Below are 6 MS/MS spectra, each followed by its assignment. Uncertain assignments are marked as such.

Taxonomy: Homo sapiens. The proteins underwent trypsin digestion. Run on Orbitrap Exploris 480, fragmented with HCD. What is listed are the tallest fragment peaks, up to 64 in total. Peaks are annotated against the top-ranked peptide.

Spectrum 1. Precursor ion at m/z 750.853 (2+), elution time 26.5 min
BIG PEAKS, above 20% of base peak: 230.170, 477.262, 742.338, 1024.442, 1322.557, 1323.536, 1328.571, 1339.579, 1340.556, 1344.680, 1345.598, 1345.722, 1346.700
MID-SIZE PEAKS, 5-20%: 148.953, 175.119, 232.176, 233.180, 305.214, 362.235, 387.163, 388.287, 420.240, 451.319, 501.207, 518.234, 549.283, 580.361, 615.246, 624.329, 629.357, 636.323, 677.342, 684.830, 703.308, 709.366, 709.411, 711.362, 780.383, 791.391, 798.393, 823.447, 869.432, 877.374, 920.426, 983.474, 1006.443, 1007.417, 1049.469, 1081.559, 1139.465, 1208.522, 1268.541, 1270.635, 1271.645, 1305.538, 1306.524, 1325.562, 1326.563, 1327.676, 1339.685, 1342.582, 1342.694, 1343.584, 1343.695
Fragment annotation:
518.234,y4
703.308,y6
877.374,y8
1024.442,y9
1139.465,y10
362.235,b1
477.262,b2
624.329,b3
711.362,b4
798.393,b5
869.432,b6
983.474,b7
684.830,b10++
387.163,y3-NH3
501.207,y4-NH3
615.246,y5-NH3
1007.417,y9-NH3
780.383,b5-H2O
742.338,prec-NH3++
305.214,tag ion
Match: [+304.2071]-GDFSSANNRDN
P(correct): 99%
Competing matches: none close
Share of listed intensity explained: 29%; Cleavages seen: 8 of 10; Order not fixed by the main ion series: N8-D10

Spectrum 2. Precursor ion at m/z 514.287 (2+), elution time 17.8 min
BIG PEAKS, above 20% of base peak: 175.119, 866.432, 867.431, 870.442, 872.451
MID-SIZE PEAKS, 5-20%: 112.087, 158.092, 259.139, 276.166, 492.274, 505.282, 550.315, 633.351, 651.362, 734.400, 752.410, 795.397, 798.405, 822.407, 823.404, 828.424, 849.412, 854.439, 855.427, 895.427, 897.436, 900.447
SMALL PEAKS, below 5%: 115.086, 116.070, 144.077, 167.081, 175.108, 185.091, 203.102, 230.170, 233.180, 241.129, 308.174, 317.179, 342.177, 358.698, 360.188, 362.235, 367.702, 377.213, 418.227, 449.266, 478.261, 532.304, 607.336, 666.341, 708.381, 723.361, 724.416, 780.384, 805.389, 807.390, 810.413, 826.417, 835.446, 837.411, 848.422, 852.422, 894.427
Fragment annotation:
175.119,y1
276.166,y2
377.213,y3
478.261,y4
666.341,y6
362.235,b1
449.266,b2
550.315,b3
651.362,b4
752.410,b5
158.092,y1-NH3
259.139,y2-NH3
360.188,y3-NH3
532.304,b3-H2O
633.351,b4-H2O
734.400,b5-H2O
835.446,b6-H2O
724.416,a5
505.282,prec-H2O++
112.087,imm(R-NH3)
Match: [+304.2071]-GSTTTTR
P(correct): 99%
Competing matches: none close
Share of listed intensity explained: 25%; Cleavages seen: 6 of 6; Order not fixed by the main ion series: none

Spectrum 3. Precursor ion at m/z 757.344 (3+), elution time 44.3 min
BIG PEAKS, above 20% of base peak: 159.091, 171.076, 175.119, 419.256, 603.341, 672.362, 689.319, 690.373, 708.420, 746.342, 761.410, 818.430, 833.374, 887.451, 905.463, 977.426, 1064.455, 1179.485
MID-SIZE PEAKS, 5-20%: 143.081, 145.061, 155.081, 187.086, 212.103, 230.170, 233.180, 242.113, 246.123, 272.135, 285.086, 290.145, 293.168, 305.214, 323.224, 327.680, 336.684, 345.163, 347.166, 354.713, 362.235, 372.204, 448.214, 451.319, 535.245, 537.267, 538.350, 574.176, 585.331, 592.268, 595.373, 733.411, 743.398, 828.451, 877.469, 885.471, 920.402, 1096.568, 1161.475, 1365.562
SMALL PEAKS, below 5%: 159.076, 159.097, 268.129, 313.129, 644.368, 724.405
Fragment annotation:
175.119,y1
290.145,y2
347.166,y3
448.214,y4
535.245,y5
268.129,y5++
592.268,y6
689.319,y7
345.163,y7++
746.342,y8
833.374,y9
920.402,y10
977.426,y11
1064.455,y12
1179.485,y13
1365.562,y14
419.256,b1
603.341,b3
690.373,b4
761.410,b5
818.430,b6
905.463,b7
272.135,y2-H2O
1161.475,y13-H2O
585.331,b3-H2O
672.362,b4-H2O
743.398,b5-H2O
887.451,b7-H2O
733.411,a5
877.469,a7
145.061,internal-GS
155.081,internal-GP
159.076,internal-SA
212.103,internal-GPG
242.113,internal-SGP
159.091,imm(W)
305.214,tag ion
Match: [+304.2071]-NPSSAGSWN[+0.9840]SGSSGPGSTGN[+0.9840]R
P(correct): 99%
Competing matches: none close
Share of listed intensity explained: 75%; Cleavages seen: 19 of 20; Order not fixed by the main ion series: P2-S3

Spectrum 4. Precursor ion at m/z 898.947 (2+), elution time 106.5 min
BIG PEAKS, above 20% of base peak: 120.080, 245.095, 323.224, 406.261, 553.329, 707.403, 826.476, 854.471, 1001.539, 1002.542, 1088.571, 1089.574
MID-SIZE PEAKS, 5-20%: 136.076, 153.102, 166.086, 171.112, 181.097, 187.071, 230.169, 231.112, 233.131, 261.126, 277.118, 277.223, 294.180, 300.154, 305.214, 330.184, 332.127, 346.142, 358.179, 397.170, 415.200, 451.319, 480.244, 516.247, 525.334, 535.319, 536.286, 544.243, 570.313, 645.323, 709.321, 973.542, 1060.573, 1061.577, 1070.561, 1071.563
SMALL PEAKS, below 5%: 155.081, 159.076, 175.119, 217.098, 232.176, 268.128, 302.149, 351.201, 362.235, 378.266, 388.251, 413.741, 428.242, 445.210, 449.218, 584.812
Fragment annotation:
166.086,y1
709.321,y6
406.261,b1
553.329,b2
707.403,b4
854.471,b5
1001.539,b6
1088.571,b7
277.118,y2-H2O
645.323,y6-CH4SO
535.319,b2-H2O
1070.561,b7-H2O
378.266,a1
525.334,a2
826.476,a5
973.542,a6
1060.573,a7
155.081,internal-PG
159.076,internal-GE-CO
171.112,internal-LG
187.071,internal-GE
217.098,internal-PM[+15.9949]-CO
233.131,internal-M[+15.9949]L-CO
245.095,internal-PM[+15.9949]
261.126,internal-M[+15.9949]L
300.154,internal-LGE
302.149,internal-FPG
332.127,internal-SPM[+15.9949]
358.179,internal-PM[+15.9949]L
415.200,internal-PM[+15.9949]LG
445.210,internal-SPM[+15.9949]L
449.218,internal-FPGF
544.243,internal-PM[+15.9949]LGE
120.080,imm(F)
305.214,tag ion
1002.542,b6 13C
1071.563,b7-H2O 13C
1089.574,b7 13C
Match: [+304.2071]-TFPGFFSPM[+15.9949]LGEF
P(correct): 75%
Competing matches: [+304.2071]-TFPGFFSP[+15.9949]MLGEF (prob. 20%)
The site of the modification is ambiguous.

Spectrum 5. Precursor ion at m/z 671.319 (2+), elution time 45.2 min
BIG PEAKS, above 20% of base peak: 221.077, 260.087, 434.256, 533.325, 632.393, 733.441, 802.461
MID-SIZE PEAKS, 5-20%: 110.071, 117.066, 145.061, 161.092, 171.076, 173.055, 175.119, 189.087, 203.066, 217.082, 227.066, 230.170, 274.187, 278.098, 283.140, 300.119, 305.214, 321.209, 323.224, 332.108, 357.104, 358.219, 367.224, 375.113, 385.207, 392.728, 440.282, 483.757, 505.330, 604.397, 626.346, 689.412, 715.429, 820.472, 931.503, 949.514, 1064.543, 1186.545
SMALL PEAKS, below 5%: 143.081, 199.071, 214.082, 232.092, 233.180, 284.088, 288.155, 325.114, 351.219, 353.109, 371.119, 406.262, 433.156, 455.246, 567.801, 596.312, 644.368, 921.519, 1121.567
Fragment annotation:
221.077,y2
278.098,y3
434.256,b1
533.325,b2
632.393,b3
733.441,b4
820.472,b5
949.514,b6
1064.543,b7
1121.567,b8
203.066,y2-H2O
260.087,y3-H2O
375.113,y4-H2O
715.429,b4-H2O
802.461,b5-H2O
931.503,b6-H2O
406.262,a1
505.330,a2
604.397,a3
921.519,a6
117.066,internal-GS-CO
145.061,internal-GS
161.092,internal-TS-CO
171.076,internal-TS-H2O
173.055,internal-DG
189.087,internal-TS
199.071,internal-SE-H2O
217.082,internal-SE
288.155,internal-VTS
332.108,internal-SED
433.156,internal-TSED
305.214,tag ion
Match: [+304.2071]-EVVTSEDGSD
P(correct): 99%
Competing matches: none close
Share of listed intensity explained: 75%; Cleavages seen: 8 of 9; Order not fixed by the main ion series: S9-D10

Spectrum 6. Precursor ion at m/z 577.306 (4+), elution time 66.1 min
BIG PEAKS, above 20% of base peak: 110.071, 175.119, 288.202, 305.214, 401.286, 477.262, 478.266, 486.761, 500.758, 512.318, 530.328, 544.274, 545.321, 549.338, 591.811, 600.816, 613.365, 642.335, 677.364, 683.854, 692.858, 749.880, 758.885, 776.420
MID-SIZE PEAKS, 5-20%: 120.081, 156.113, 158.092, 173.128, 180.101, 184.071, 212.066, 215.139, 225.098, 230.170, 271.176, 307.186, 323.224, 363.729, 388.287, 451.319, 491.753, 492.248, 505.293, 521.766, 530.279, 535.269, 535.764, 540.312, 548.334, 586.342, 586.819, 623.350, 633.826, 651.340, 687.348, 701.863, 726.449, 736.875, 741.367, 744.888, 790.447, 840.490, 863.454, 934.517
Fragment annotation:
175.119,y1
288.202,y2
401.286,y3
530.328,y4
677.364,y5
790.447,y6
776.420,b4
863.454,b5
500.758,b6++
544.274,b7++
600.816,b8++
651.340,b9++
701.863,b10++
758.885,b11++
158.092,y1-NH3
271.176,y2-NH3
512.318,y4-H2O
613.365,y5-CH4SO
726.449,y6-CH4SO
840.490,y7-CH4SO
212.066,b2-NH3
491.753,b6-H2O++
492.248,b6-NH3++
535.269,b7-H2O++
535.764,b7-NH3++
591.811,b8-H2O++
642.335,b9-H2O++
692.858,b10-H2O++
749.880,b11-H2O++
215.139,internal-LT
225.098,internal-SH
548.334,internal-K[+304.2071]D
110.071,imm(H)
305.214,tag ion
Match: NNK[+304.2071]DSHSLTTNIM[+15.9949]EILR
P(correct): 99%
Competing matches: none close
Share of listed intensity explained: 64%; Cleavages seen: 13 of 16; Order not fixed by the main ion series: N1-D4